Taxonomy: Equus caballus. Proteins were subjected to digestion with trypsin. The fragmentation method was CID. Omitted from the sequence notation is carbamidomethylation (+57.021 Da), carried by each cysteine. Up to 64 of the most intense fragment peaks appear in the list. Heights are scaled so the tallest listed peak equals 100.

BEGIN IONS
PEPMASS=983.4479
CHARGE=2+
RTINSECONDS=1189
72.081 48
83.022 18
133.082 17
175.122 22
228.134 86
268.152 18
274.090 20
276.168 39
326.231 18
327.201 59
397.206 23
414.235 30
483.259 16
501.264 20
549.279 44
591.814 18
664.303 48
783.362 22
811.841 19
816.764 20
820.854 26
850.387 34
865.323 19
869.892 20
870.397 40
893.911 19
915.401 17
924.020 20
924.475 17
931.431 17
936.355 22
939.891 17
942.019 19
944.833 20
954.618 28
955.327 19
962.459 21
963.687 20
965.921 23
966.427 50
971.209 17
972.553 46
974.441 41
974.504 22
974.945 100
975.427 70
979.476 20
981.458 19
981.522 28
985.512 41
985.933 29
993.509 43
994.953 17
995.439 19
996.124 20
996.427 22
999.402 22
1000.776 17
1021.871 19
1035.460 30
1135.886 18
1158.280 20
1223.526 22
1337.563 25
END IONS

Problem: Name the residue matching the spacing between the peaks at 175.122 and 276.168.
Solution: A residue mass of 101.048, that of threonine (T), matches the observed gap of 101.046.

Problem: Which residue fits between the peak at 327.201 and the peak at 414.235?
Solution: The peaks are 87.034 apart, matching serine (S) with residue mass 87.032.

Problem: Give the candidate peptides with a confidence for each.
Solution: QVVSSQNGMNAWDSWTR
Posterior probability: 99%

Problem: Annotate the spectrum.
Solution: p-NH3++ = 974.945, b2 = 228.134, b3 = 327.201, V immonium = 72.081, y5 = 664.303, y4 = 549.279, p-H2O++ = 974.441, y15++ isotope = 870.397, y2 = 276.168, y6 = 850.387, y8 = 1035.460, b4 = 414.235, y11 = 1337.563, b4-NH3 = 397.206, y1 = 175.122, y10 = 1223.526, b8-NH3 = 783.362, b5 = 501.264, y15++ = 869.892, y14-NH3++ = 811.841, b9 = 931.431, b5-H2O = 483.259

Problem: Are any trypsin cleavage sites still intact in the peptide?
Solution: Count: 0.